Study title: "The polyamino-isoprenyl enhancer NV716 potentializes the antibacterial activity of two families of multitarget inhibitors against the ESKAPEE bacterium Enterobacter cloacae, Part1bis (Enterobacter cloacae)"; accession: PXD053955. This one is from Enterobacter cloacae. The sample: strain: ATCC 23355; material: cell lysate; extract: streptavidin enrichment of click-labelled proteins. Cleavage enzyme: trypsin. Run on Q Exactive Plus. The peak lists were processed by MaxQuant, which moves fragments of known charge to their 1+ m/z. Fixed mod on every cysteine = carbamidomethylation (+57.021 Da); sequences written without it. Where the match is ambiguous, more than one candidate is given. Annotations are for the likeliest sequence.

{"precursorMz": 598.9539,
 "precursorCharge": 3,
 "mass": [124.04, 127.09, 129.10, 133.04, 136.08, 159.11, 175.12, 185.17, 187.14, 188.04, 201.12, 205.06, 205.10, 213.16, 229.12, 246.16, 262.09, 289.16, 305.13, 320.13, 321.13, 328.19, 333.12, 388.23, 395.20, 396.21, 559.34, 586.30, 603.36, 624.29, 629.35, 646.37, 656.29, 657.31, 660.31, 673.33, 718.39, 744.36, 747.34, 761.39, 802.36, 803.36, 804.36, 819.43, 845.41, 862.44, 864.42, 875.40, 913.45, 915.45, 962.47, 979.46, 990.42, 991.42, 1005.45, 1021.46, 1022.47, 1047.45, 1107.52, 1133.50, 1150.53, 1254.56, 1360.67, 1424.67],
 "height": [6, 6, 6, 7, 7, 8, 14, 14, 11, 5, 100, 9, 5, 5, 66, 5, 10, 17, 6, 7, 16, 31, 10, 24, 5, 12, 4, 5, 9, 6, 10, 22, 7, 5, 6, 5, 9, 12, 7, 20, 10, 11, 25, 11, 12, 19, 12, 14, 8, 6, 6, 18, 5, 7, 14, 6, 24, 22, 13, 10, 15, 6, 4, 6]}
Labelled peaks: 175.12 is y1, 289.16 is y2, 388.23 is y3, 559.34 is y4, 646.37 is y5, 761.39 is y6, 862.44 is y7, 1022.47 is y8, 1150.53 is y10, 229.12 is b2, 328.19 is b3, 744.36 is y6-NH3, 845.41 is y7-NH3, 1005.45 is y8-NH3, 1133.50 is y10-NH3, 802.36 is b15-NH3(2+), 201.12 is a2, 185.17 is int(IV-CO), 205.06 is int(GM[+15.9949]), 213.16 is int(IV), 262.09 is int(CT), 333.12 is int(ACT), 133.04 is imm C(cam)
Sequence: DIVIGM[+15.9949]GACTDSK[+43.0058]VNR
Reliability: 0.90
Alternative assignments: none
Mods: oxidation on M6 and carbamylation on K13
Matched intensity: 57%
Bonds covered: 11 of 15
Protein match: Purine nucleoside phosphorylase DeoD-type (deoD, A0A144DXX3)
Protein's organism: Enterobacter cloacae
Measured neutral mass: 1793.840 Da